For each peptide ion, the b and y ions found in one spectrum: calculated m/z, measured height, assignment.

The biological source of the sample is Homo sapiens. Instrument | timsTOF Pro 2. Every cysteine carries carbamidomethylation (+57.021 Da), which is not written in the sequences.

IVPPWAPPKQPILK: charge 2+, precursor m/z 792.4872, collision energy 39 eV
470.3337 100 y4
664.3817 24 b6
858.4872 72 b8
920.5928 41 y8
991.6299 27 y9
1274.7620 43 y11

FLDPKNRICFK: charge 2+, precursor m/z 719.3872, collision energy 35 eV
294.1812 89 y2
376.1867 100 b3
454.2119 68 y3
567.2960 44 y4
601.3344 83 b5
723.3970 23 y5
837.4399 43 y6
1062.5876 61 y8
1177.6146 39 y9

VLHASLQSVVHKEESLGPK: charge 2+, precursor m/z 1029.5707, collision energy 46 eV
350.2187 98 b3
508.2878 72 b5
621.3719 100 b6
749.4305 68 b7
887.4833 63 y8
935.5309 56 b9
1034.5994 69 b10
1222.6790 85 y11
1309.7111 66 y12
1428.7958 8 b13
1437.7697 38 y13
1637.8857 26 y15

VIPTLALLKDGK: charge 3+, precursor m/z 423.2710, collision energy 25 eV
447.2562 56 y4
560.3402 100 y5
673.4243 91 y6
744.4614 79 y7
958.5931 91 y9